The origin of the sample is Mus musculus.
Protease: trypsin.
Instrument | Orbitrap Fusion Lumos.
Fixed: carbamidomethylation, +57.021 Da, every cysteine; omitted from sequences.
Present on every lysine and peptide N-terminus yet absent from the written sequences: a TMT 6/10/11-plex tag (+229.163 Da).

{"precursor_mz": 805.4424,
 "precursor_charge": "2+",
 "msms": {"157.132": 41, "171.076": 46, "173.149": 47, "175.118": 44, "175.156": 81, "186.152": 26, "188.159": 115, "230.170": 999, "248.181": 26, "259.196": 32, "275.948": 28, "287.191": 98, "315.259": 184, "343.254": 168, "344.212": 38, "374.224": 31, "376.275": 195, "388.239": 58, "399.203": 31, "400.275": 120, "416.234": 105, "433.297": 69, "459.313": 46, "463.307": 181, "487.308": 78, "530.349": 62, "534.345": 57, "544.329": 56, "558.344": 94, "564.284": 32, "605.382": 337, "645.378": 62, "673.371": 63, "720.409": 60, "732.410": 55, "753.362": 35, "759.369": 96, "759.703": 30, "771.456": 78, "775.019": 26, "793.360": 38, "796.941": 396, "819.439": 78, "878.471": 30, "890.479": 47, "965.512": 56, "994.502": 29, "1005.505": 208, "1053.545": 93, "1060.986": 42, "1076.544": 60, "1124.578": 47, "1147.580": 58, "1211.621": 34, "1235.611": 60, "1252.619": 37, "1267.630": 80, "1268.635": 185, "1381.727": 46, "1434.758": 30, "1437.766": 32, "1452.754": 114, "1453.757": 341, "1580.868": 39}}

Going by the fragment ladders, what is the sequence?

In neutral form, the 2+ precursor at m/z 805.4424 has a mass of 1608.870 Da.

y series | from C-terminus | start H2O + H+ (19.018):
y1 376.275: +357.257 = K(+229.16)
y2 463.307: +87.032 = S
y3 534.345: +71.038 = A
y4 605.382: +71.037 = A
y5 720.409: +115.027 = D
y7 878.471: +158.062 = a gap consistent with A + S, or G + T
y8 965.512: +87.041 = S
y 1267.630: +302.118 = a gap, not read here
Step from the last y ion to MH+: 342.25 = L/I with the terminal +229.16

b series read N-terminus first; origin at a proton (1.007):
b1 343.254: +342.247 = L/I with the terminal +229.16
b2 400.275: +57.021 = G
b3 487.308: +87.033 = S
b4 558.344: +71.036 = A
b5 645.378: +87.034 = S
b6 732.410: +87.032 = S
b7 819.439: +87.029 = S
b8 890.479: +71.040 = A
b9 1005.505: +115.026 = D
b10 1076.544: +71.039 = A
b11 1147.580: +71.036 = A
The whole peptide (MH+ - H2O) lies 444.29 above the last b ion, matching a gap consistent with K(+229.16) + S

Record: peptide IGSASSSADAASK, matched; mass 1608.872 Da, calculated. Note that the steps do not separate L from I.

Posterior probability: 0.99
Ions assigned: 230.170 cleaved tag; 315.259 a1; 343.254 b1; 376.275 y1; 400.275 b2; 459.313 a3; 463.307 y2; 487.308 b3; 530.349 a4; 534.345 y3; 558.344 b4; 605.382 y4; 645.378 b5; 720.409 y5; 732.410 b6; 819.439 b7; 878.471 y7; 890.479 b8; 965.512 y8; 1005.505 b9; 1076.544 b10; 1147.580 b11; 1267.630 y12